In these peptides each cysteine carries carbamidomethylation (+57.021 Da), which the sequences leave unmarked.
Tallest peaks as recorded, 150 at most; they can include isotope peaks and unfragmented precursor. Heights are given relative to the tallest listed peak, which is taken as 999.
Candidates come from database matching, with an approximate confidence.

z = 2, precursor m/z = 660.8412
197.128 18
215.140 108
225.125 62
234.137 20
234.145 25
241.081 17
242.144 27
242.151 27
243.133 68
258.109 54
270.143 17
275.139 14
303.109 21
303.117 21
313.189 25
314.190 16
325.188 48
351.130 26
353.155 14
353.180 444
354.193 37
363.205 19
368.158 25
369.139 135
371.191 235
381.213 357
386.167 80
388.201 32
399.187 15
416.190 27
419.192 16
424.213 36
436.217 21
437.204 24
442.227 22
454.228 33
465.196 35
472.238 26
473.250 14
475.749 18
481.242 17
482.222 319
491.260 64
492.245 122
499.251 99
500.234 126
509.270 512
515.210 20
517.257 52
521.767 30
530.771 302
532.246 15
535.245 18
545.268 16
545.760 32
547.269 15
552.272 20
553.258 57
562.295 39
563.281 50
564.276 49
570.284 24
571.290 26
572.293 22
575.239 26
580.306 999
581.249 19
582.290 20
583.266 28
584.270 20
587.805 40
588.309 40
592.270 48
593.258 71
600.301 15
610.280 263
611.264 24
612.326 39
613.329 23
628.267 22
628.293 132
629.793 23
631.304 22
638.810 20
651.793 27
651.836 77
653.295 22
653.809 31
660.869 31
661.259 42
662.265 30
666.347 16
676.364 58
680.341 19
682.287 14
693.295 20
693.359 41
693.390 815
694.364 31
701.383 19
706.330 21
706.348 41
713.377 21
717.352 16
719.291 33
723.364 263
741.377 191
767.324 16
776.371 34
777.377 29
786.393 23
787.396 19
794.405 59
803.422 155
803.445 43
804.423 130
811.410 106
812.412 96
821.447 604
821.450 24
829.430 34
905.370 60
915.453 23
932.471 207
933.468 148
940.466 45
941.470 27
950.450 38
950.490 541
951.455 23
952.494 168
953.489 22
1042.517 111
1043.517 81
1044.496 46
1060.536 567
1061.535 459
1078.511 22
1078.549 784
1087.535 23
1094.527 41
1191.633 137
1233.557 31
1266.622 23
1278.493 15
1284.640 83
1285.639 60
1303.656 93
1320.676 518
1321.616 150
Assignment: ELQEQLAQFSK 99%
Mods: none
Molecular formula: C58H93N15O20
Explained intensity: 69%
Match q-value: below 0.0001
Taxon: Akkermansia muciniphila
Identified fragments: a2 (215.140), b2-18 (225.125), y2 (234.145), int. LQ (242.151), b2 (243.133), int. QE (258.109), b3-18 (353.180), y3-18 (363.205), int. QEQ-18 (368.158), b3 (371.191), y3 (381.213), int. QEQ (386.167), int. EQLA (442.227), a4 (472.238), y8^2+ (475.749), b4-18 (482.222), y4-18 (491.260), y4-17 (492.245), int. LQEQ (499.251), b4 (500.234), y4 (509.270), y9-18^2+ (530.771), y5-18 (562.295), y5-17 (563.281), y5 (580.306), y10-17^2+ (587.805), y10-17^2+ isotope (588.309), a5 (600.301), b5-18 (610.280), b5-17 (611.264), b5 (628.293), precursor-18^2+ (651.836), y6-17 (676.364), y6 (693.390), a6 (713.377), b6-18 (723.364), b6 (741.377), b7-18 (794.405), y7-18 (803.445), y7 (821.450), y8-18 (932.471), y8-18 isotope (933.468), b8 (940.466), b8 isotope (941.470), y8 (950.490), y9-18 (1060.536), y9-18 isotope (1061.535), y9 (1078.549), b9 (1087.535), y10 (1191.633), precursor (1320.676)

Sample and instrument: The sample was sourced from Akkermansia muciniphila ATCC BAA-835. Sample conditions: strain: ATCC BAA-835; treatment: monoculture; medium: BHI base medium; material: cell pellet; time: 24 h. The digesting enzyme was trypsin. The data come from timsTOF Pro.